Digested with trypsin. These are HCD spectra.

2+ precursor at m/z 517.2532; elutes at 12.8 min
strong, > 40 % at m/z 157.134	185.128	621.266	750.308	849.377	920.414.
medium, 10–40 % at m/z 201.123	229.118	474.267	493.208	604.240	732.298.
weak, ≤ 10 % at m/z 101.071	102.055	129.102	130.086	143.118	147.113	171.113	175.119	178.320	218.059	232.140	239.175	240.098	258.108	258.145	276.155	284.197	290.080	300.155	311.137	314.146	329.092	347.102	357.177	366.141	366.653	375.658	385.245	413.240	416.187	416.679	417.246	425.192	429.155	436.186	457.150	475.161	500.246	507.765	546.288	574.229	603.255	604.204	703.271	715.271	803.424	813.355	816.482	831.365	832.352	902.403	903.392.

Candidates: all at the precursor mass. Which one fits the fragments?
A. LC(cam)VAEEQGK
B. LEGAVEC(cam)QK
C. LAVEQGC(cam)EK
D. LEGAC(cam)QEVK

Selected: C, LAVEQGC(cam)EK. Matched b and y ions stand at 2 for A, 3 for B, 14 for C and 3 for D.

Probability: 0.99
Marked peaks: 147.11 = y(1); 276.16 = y(2); 436.19 = y(3); 493.21 = y(4); 621.27 = y(5); 311.14 = y(5) 2+; 750.31 = y(6); 375.66 = y(6) 2+; 849.38 = y(7); 425.19 = y(7) 2+; 920.41 = y(8); 185.13 = b(2); 284.20 = b(3); 413.24 = b(4); 129.10 = y(1)-H2O; 130.09 = y(1)-NH3; 258.15 = y(2)-H2O; 603.26 = y(5)-H2O; 604.24 = y(5)-NH3; 732.30 = y(6)-H2O; 366.65 = y(6)-H2O 2+; 831.37 = y(7)-H2O; 832.35 = y(7)-NH3; 416.19 = y(7)-H2O 2+; 416.68 = y(7)-NH3 2+; 902.40 = y(8)-H2O; 903.39 = y(8)-NH3; 157.13 = a(2); 385.25 = a(4); 143.12 = int. AV-CO; 171.11 = int. AV; 201.12 = int. VE-CO; 218.06 = int. GC(cam); 229.12 = int. VE; 240.10 = int. EQ-H2O; 258.11 = int. EQ; 290.08 = int. C(cam)E; 300.16 = int. AVE; 329.09 = int. GC(cam)E-H2O; 347.10 = int. GC(cam)E; 357.18 = int. VEQ; 475.16 = int. EQGC(cam); 101.07 = immonium Q; 102.06 = immonium E